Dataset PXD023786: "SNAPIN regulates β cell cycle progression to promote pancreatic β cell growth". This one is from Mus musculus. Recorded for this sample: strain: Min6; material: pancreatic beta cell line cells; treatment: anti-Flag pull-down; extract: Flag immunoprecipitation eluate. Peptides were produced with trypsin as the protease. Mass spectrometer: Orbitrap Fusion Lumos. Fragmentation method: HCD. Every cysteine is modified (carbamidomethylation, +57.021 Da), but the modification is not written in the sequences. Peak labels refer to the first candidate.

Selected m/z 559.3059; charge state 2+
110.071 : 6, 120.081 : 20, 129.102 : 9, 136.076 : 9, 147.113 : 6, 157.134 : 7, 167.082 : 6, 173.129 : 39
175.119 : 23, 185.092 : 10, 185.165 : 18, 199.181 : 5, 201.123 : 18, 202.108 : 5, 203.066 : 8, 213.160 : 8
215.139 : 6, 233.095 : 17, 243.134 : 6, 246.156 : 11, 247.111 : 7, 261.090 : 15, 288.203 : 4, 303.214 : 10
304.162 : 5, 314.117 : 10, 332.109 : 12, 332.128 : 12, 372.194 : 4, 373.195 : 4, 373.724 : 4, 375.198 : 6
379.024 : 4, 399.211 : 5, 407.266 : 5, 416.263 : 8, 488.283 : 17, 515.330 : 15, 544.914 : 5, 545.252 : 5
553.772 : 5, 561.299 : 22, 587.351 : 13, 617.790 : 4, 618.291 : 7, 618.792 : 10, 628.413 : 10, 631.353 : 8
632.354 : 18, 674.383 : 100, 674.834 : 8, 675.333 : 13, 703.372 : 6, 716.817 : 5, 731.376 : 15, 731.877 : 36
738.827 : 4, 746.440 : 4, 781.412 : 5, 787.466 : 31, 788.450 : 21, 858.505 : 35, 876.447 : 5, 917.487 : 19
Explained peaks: 173.129 (a2); 175.119 (y1); 201.123 (b2); 288.203 (y2); 416.263 (y3); 515.330 (y4); 628.413 (y5); 788.450 (y6); 917.487 (y7)
Matches:
- SLECIVQLR: almost certain
Error: +1.0 ppm; Intensity explained: 20%; Bond coverage: 7 of 8; Measured neutral mass: 1116.597 Da; Residues whose order the peaks leave open: S1-L2